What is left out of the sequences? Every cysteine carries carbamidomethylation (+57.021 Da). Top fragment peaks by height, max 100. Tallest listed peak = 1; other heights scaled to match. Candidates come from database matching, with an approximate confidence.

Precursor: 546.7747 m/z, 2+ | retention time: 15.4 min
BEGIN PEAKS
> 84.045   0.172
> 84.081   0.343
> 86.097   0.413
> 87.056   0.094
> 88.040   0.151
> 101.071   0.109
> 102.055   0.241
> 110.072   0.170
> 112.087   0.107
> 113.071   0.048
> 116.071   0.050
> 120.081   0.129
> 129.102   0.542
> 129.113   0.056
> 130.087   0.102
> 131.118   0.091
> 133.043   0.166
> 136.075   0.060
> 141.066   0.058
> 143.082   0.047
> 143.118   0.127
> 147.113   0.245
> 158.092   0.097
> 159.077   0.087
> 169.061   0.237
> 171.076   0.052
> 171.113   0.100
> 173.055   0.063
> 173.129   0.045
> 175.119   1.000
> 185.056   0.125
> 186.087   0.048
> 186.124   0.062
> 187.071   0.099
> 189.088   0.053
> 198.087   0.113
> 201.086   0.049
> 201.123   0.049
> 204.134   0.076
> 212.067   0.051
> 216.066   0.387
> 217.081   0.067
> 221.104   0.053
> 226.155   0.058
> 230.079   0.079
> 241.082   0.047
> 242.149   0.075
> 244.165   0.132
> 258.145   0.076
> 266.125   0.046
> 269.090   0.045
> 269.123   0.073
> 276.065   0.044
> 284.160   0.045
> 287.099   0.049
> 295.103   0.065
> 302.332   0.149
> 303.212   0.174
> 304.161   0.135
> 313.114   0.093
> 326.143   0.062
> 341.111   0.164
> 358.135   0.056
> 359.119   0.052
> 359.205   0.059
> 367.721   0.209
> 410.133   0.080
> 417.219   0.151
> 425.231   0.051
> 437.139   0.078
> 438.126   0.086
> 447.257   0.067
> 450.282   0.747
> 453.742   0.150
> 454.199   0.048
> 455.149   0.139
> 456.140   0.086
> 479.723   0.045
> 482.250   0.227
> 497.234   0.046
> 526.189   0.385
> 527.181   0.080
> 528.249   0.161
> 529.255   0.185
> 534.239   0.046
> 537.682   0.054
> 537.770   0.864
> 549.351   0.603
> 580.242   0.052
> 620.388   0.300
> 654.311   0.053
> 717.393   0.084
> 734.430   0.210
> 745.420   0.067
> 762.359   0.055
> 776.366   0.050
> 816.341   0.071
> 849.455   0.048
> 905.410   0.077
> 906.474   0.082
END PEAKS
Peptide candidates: {"EGGDNAVFKR": "very strong"}
Precursor mass error: -1.0 ppm | Matched intensity: 56% | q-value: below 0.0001 | Taxon: Giardia duodenalis | Neutral mass: 1091.535 Da
Annotated peaks:
175.12  y1
537.77  precursor-H2O(2+)
450.28  y3
549.35  y4
526.19  b6-H2O
84.08  Imm-K-NH3
620.39  y5
102.06  a1
169.06  b2-H2O
482.25  y9(2+)
734.43  y6
367.72  y6(2+)
303.21  y2
84.05  Imm-E-H2O
341.11  b4-H2O
88.04  Imm-D
453.74  y8(2+)
455.15  b5-H2O
120.08  Imm-F
143.12  AV-CO internal
112.09  Imm-R-NH3
171.11  AV internal
187.07  b2
158.09  y1-NH3
87.06  Imm-N
159.08  a2
456.14  b5-NH3
906.47  y8
173.06  GD internal
359.21  y6-NH3(2+)
129.11  Imm-R
358.14  GDNA internal
359.12  b4
425.23  y7(2+)
287.10  GDN internal
849.46  y7
186.09  NA internal

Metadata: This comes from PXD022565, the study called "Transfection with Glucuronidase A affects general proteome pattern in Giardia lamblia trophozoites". Material from Giardia duodenalis assemblage B was analysed. The sample: strain: WBC6; material: trophozoites; genotype: wild type (untransfected); medium: modified TYI-S-33. The enzyme used for digestion was trypsin. Peptides were fragmented with HCD and the spectra were recorded on Q Exactive HF.